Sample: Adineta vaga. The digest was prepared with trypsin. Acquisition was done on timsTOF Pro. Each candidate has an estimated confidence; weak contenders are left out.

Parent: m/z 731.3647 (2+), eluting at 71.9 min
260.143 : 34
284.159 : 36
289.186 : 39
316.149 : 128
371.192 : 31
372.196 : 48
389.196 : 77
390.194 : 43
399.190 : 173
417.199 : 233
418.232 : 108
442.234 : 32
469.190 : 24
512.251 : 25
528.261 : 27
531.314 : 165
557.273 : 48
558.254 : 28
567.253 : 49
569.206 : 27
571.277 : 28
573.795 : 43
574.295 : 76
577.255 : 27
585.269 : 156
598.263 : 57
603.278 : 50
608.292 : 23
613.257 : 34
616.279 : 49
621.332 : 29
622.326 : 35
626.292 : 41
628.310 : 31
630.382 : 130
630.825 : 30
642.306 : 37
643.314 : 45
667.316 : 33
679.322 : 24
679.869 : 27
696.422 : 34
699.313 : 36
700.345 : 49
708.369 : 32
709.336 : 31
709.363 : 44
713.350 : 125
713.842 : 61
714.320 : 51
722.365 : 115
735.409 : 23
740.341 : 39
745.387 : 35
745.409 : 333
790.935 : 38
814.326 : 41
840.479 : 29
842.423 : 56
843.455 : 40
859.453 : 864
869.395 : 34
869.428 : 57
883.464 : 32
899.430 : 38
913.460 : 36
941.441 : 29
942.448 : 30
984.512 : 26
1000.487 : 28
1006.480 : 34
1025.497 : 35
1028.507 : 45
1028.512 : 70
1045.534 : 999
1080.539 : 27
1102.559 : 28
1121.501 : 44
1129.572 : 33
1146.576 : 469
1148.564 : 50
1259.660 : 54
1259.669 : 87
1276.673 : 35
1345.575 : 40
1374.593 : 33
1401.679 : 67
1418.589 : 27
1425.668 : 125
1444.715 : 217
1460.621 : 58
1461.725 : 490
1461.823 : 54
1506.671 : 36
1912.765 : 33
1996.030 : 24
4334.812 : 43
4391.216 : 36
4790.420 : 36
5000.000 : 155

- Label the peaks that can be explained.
  289.186: y3 | 316.149: b3 | 399.190: b4-H2O | 417.199: b4 | 418.232: y4 | 442.234: int. NDVL | 531.314: y5 | 573.795: y10++ | 585.269: b5-H2O | 603.278: b5 | 621.332: y11-H2O++ | 630.382: y6 | 699.313: b6-H2O | 722.365: parent-H2O++ | 745.409: y7 | 814.326: b7-H2O | 842.423: y8-NH3 | 859.453: y8 | 1028.507: y9-NH3 | 1045.534: y9 | 1146.576: y10 | 1259.660: y11 | 1461.725: parent

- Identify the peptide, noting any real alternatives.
  SDLTWNDVLEAAK
How sure: 99%
Alternative assignments: none close

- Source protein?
  DNA ligase/mRNA capping enzyme (XAT740_LOCUS30283, A0A815FNP9, Adineta ricciae), residues 261 to 273.

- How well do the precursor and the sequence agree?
  The calculated m/z is 731.3646, so the error is +0.1 ppm.

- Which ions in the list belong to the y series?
  y3, y4, y5, y6, y7, y8, y9, y10 and y11.